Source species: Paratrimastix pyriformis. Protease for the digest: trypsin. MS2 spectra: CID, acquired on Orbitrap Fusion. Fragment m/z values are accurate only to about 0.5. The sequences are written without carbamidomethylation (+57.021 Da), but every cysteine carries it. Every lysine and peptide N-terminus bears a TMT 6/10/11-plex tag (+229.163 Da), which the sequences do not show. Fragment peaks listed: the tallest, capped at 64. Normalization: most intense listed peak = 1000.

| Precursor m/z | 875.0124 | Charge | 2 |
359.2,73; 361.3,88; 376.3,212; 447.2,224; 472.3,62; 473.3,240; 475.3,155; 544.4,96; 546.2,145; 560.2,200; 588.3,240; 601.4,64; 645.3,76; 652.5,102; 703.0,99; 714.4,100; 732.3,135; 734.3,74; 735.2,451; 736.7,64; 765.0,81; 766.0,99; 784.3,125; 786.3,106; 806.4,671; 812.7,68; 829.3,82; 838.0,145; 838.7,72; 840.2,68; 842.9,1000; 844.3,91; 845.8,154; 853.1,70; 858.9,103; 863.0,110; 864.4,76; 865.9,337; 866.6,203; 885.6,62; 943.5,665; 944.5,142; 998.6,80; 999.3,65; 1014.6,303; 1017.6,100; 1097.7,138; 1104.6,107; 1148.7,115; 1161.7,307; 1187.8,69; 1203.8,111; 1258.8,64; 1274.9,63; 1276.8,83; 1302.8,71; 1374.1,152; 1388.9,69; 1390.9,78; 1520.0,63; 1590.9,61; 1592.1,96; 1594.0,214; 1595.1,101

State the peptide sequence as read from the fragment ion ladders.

With m/z 875.0124 and charge 2+, the precursor has a neutral mass of 1748.010 Da.

y ions read from the C-terminal end; the starting point is water plus a proton (19.018):
y1 376.3: +357.3 = K(+229.16)
y3 546.2: +169.9 = tentatively A + V, or G + L/I, order unknown
y4 645.3: +99.1 = V
y5 732.3: +87.0 = S
y7 943.5: +211.2 = tentatively N + P, order unknown
y8 1014.6: +71.1 = A
y9 1161.7: +147.1 = F
y11 1388.9: +227.2 = tentatively A + R, or L/I + N, or Q + V, order unknown
How far from the last y ion to MH+? 360.1 = M with the terminal +229.16

The b series is read from the N-terminus and starts from a proton (1.007):
b1 361.3: +360.3 = M with the terminal +229.16
b2 475.3: +114.0 = N
b3 588.3: +113.0 = L/I
b4 735.2: +146.9 = F
b5 806.4: +71.2 = A
b7 1017.6: +211.2 = tentatively N + P, order unknown
b8 1104.6: +87.0 = S
b9 1203.8: +99.2 = V
b10 1302.8: +99.0 = V
Taking water and the last b ion from MH+ leaves 428.2 = tentatively A + K(+229.16), order unknown

Between the cleavages of b 1302.8 and y 376.3, by the precursor mass: 70.9 = A

These singly charged ions give only part of the sequence: MNLFA(211.2 Da)SVVAK. Mass does not tell L from I, so L stands for either.

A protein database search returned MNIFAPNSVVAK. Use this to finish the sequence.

211.2: PN, 211.096 by calculation
Peptide mass: 1748.006 Da (calculated).

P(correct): 0.99
What each peak is:
mz,ion
806.4,b5
943.5,y7
735.2,b4
865.9,prec-H2O++
1161.7,y9
1014.6,y8
588.3,b3
447.2,y2 or a2
376.3,y1
560.2,a3
475.3,b2
546.2,y3
944.5,y7 M+1
732.3,y5
1203.8,b9
1104.6,b8
714.4,y5-H2O
1017.6,b7
361.3,b1
645.3,y4
359.2,y1-NH3
1302.8,b10
1388.9,y11
472.3,y7++
885.6,b6-H2O